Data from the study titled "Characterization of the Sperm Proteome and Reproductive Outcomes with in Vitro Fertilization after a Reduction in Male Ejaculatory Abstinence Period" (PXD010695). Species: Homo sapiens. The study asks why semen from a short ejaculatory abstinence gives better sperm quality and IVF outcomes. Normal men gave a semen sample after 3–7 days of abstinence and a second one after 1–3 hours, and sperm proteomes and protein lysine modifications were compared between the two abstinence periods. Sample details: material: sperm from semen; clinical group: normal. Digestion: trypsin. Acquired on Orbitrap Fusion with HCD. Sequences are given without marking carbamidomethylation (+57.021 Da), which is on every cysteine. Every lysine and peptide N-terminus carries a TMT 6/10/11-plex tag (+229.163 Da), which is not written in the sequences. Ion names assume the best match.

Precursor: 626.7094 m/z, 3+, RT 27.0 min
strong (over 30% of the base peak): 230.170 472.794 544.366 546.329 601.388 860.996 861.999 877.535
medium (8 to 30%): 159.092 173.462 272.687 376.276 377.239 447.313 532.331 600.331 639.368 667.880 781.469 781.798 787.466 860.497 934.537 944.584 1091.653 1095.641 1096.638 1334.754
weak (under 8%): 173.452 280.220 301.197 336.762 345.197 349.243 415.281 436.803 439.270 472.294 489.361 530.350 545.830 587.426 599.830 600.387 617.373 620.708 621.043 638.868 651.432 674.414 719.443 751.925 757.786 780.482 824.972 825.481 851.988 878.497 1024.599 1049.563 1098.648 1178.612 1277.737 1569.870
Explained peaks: 376.276: y1 +K, 447.313: y2 +A, 544.366: y3 +P, 272.687: y3^2, 601.388: y4 +G, 301.197: y4^2, 787.466: y5 +W, 934.537: y6 +F, 1049.563: y7 +D, 1178.612: y8 +E, 587.426: b1 +K, 415.281: b3^2 +IE, 944.584: b4 +D, 472.794: b4^2, 1091.653: b5 +F, 546.329: b5^2, 1277.737: b6 +W, 639.368: b6^2, 1334.754: b7 +G, 667.880: b7^2, 751.925: b9^2 +PA, 620.708: precursor-H2O^3, 159.092: immonium W, 230.170: cleaved tag, 621.043: precursor-H2O^3 iso1
Top candidate: KIEDFWGPAK
Match confidence: secure
Calculated monoisotopic mass: 1877.1020 Da; Precursor mass error: +2.3 ppm; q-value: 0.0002; Protein match: Dynein axonemal heavy chain 7 (DNAH7, Q8WXX0); Residues: 2731-2740